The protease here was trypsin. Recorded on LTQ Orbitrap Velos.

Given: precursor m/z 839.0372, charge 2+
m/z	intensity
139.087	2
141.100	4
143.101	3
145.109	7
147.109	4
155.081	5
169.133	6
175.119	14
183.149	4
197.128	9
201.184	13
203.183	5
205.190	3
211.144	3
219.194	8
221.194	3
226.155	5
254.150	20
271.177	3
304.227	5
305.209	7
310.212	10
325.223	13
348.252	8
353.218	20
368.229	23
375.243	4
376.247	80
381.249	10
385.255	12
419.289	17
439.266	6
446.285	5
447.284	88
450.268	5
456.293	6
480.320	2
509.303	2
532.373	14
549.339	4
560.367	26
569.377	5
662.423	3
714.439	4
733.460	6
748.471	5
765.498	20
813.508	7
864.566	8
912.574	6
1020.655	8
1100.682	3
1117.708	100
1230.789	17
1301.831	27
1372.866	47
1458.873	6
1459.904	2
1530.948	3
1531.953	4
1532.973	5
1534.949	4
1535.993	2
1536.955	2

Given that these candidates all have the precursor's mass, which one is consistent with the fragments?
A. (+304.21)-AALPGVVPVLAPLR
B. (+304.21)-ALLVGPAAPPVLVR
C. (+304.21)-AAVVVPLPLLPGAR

Option: A; peptide: (+304.21)-AALPGVVPVLAPLR. Matched b and y ions stand at 16 for A, 3 for B and 5 for C.

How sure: 99%
Interpreted peaks: 1117.708 is y11+, 447.284 is b2+, 376.247 is b1+, 1301.831 is y13+, 560.367 is b3+, 368.229 is y3-NH3+, 353.218 is int(PGVV), 765.498 is y7+, 254.150 is int(PGV), 419.289 is a2+, 1230.789 is y12+, 175.119 is y1+, 532.373 is a3+, 385.255 is y3+, 381.249 is int(PVLA), 310.212 is int(PVL), 197.128 is int(VP), 864.566 is y8+, 1020.655 is y10+, 348.252 is a1+, 813.508 is b6+, 169.133 is int(VP-CO), 912.574 is b7+, 439.266 is y4-NH3+, 456.293 is y4+, 155.081 is int(PG), 569.377 is y5+, 450.268 is int(PGVVP), 748.471 is y7-NH3+, 183.149 is int(LP-CO), 714.439 is b5+, 549.339 is int(PGVVPV), 1100.682 is y11-NH3+, 211.144 is int(LP), 271.177 is y2-NH3+